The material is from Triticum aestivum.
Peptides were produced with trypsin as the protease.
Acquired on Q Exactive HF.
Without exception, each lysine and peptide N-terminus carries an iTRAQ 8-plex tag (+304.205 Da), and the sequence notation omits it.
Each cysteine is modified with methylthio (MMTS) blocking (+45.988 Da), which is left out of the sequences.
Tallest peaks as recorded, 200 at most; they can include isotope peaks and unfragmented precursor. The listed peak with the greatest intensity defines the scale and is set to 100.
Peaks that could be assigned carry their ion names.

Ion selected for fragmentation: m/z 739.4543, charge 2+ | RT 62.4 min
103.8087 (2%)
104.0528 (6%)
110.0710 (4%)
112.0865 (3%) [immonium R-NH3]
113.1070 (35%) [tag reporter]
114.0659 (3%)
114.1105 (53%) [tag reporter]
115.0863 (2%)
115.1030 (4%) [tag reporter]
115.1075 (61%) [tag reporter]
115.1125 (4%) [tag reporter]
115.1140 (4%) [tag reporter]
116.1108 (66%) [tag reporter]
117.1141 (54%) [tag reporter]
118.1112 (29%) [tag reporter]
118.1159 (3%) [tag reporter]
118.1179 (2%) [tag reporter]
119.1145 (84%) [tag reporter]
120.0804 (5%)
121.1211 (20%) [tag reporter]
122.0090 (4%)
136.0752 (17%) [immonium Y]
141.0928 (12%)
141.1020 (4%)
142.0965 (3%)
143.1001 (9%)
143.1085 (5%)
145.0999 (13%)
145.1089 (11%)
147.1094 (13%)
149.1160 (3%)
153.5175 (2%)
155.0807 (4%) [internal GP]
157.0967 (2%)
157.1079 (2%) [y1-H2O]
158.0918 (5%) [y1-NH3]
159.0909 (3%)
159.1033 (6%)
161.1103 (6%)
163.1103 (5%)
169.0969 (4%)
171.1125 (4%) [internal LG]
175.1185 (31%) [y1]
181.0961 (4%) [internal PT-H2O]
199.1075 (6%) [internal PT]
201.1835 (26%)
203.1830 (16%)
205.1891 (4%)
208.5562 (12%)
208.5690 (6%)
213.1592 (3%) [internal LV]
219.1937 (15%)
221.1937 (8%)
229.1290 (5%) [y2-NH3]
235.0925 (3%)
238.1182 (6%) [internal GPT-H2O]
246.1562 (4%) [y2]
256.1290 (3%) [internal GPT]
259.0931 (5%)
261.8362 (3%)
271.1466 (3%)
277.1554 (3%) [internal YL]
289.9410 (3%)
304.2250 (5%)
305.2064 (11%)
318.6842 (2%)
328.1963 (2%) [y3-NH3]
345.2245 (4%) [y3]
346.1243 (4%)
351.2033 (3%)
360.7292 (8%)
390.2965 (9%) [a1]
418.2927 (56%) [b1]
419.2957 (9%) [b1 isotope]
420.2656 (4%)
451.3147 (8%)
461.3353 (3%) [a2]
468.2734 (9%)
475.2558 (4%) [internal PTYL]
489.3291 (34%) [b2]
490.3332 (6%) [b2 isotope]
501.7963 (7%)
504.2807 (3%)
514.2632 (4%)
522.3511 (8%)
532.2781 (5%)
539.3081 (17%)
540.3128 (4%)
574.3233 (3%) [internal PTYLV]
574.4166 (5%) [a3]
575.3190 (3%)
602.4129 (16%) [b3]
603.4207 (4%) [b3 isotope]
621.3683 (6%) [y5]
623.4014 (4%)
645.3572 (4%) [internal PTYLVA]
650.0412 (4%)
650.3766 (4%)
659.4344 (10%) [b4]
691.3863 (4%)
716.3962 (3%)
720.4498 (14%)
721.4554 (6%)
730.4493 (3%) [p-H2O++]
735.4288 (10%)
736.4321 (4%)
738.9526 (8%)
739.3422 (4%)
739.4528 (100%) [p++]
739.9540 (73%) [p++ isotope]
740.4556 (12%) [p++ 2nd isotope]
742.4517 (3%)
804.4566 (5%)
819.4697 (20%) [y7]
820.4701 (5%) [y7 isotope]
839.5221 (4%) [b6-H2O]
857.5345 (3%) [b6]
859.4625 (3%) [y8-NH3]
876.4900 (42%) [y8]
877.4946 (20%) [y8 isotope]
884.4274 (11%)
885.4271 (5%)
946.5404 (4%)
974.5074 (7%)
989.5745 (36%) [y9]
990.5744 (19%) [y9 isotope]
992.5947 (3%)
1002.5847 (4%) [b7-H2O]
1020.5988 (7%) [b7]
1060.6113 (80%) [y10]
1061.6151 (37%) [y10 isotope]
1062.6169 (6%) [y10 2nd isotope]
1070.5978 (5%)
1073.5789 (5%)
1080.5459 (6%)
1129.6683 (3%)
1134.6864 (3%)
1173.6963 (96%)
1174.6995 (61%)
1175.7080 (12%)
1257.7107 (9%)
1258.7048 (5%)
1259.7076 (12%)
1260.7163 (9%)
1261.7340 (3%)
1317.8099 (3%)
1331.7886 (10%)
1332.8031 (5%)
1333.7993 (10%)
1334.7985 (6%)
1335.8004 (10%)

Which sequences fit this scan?
1. LALGPTYLVAR, 99%